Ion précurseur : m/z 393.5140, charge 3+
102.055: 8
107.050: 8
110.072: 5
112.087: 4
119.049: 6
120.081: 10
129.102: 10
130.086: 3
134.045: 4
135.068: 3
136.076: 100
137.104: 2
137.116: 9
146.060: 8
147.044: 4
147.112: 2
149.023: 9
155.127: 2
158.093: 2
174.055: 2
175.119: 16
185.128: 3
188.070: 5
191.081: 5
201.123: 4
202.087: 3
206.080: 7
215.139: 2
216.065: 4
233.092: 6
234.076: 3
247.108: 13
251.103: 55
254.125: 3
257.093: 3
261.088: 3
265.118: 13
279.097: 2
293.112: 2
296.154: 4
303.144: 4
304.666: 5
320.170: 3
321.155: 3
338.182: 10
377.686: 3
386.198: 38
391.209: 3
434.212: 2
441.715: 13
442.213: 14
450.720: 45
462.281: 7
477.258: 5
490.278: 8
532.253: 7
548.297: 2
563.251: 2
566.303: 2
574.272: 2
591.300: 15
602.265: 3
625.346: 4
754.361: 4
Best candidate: DYEYNRYR
Certainty: secure
Elemental formula: C52H71N15O17
Precursor error: +4.2 ppm
Cleavages seen: 6 of 7
Source protein: Heterogeneous nuclear ribonucleoprotein U-like protein 2 (HNRNPUL2, Q1KMD3)
Protein positions: 705-712
Protein's organism: Homo sapiens
Precursor neutral mass: 1177.520 Da
Residues the ladder does not order: N5-R6
Ions assigned:
- 102.055: imm E
- 112.087: imm R-NH3
- 136.076: imm Y
- 158.093: y1-NH3
- 175.119: y1
- 251.103: a2
- 261.088: b2-H2O
- 265.118: int(YE-CO)
- 279.097: b2
- 293.112: int(YE)
- 296.154: y4-NH3²⁺
- 304.666: y4²⁺
- 320.170: y2-H2O
- 321.155: y2-NH3
- 338.182: y2
- 377.686: y5-NH3²⁺
- 386.198: y5²⁺
- 434.212: int(YNR)
- 441.715: y6-H2O²⁺
- 442.213: y6-H2O²⁺ isotope
- 450.720: y6²⁺
- 477.258: y3-NH3
- 532.253: y7²⁺
- 591.300: y4-NH3
- 754.361: y5-NH3

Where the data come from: The biological material was derived from Homo sapiens. Conditions of this sample: material: breast tumour tissue (FFPE) spiked with super-SILAC mix. Proteins were digested with trypsin. Precursors were fragmented using HCD.